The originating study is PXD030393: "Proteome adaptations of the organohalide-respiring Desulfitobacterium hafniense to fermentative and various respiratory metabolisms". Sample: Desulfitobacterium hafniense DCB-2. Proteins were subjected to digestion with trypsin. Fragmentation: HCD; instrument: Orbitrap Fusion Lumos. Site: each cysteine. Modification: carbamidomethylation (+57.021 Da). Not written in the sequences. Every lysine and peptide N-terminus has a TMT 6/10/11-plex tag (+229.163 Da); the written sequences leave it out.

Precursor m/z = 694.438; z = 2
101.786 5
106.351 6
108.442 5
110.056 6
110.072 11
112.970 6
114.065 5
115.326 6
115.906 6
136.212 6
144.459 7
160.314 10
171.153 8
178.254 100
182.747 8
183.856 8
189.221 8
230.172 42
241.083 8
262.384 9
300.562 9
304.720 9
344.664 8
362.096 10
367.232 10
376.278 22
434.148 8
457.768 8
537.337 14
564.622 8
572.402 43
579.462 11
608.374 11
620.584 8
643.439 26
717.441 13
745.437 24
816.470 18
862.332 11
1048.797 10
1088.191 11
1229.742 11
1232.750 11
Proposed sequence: HGLAHAPVK 0.99
Modified residues: only the fixed ones
Chemical formula: C58[13C]8H108N16[15N]2O14
Calculated mass: 1386.8501 Da
Intensity explained: 40%
Backbone bonds with an ion: 6 of 8
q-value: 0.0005
Protein: Polynucleotide adenylyltransferase region (Dhaf_3428, B8FPL4)
Protein's organism: Desulfitobacterium hafniense
Order not fixed by the main ion series: G2-L3, P7-V8
Interpreted peaks:
y3	572.402
intact tag	230.172
y4	643.439
b5	745.437
y1	376.278
b6	816.470
b3	537.337
a5	717.441
b4	608.374
H immonium	110.072
b1	367.232